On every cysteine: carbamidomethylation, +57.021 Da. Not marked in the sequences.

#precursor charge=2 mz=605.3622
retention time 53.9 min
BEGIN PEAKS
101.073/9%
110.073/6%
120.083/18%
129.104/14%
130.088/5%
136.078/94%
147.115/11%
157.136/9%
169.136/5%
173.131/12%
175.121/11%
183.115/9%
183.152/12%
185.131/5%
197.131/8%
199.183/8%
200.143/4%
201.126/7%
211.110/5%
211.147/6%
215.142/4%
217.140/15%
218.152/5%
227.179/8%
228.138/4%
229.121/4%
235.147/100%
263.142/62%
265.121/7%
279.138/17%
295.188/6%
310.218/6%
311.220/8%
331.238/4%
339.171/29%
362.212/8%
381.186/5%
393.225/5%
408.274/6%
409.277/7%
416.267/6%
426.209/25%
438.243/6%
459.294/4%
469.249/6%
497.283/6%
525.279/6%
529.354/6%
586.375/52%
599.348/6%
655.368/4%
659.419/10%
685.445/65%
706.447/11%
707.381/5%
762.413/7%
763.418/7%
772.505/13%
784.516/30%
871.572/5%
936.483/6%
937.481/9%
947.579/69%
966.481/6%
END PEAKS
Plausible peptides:
1. YVYVVGIQLR (prob. 99%)
Modified residues: none; Theoretical neutral mass: 1208.6917 Da; Precursor error: +15.0 ppm; Intensity explained: 59%; Cleavages seen: 7 of 9; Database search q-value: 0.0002; Taxon: Carnobacterium maltaromaticum; Precursor neutral mass: 1208.710 Da
Fragment ions:
BEGIN PEAKS
101.073/9% Imm-Q
110.073/6% unknown
120.083/18% unknown
129.104/14% unknown
130.088/5% unknown
136.078/94% Imm-Y
147.115/11% unknown
157.136/9% unknown
169.136/5% unknown
173.131/12% unknown
175.121/11% y1
183.115/9% unknown
183.152/12% unknown
185.131/5% unknown
197.131/8% unknown
199.183/8% unknown
200.143/4% unknown
201.126/7% unknown
211.110/5% unknown
211.147/6% unknown
215.142/4% unknown
217.140/15% unknown
218.152/5% unknown
227.179/8% unknown
228.138/4% unknown
229.121/4% unknown
235.147/100% a2
263.142/62% b2
265.121/7% unknown
279.138/17% unknown
295.188/6% unknown
310.218/6% unknown
311.220/8% unknown
331.238/4% unknown
339.171/29% unknown
362.212/8% VYV internal
381.186/5% unknown
393.225/5% unknown
408.274/6% unknown
409.277/7% unknown
416.267/6% y3
426.209/25% b3
438.243/6% unknown
459.294/4% unknown
469.249/6% unknown
497.283/6% a4
525.279/6% b4
529.354/6% y4
586.375/52% y5
599.348/6% unknown
655.368/4% unknown
659.419/10% unknown
685.445/65% y6
706.447/11% unknown
707.381/5% unknown
762.413/7% unknown
763.418/7% unknown
772.505/13% unknown
784.516/30% y7
871.572/5% unknown
936.483/6% unknown
937.481/9% unknown
947.579/69% y8
966.481/6% unknown
END PEAKS

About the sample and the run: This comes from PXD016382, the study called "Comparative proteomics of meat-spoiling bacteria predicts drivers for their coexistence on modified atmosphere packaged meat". The sample: material: bacterial cells; medium: meat simulation medium; time: exponential growth phase. The protease used was trypsin. Precursors were fragmented using HCD; instrument: Q Exactive HF-X.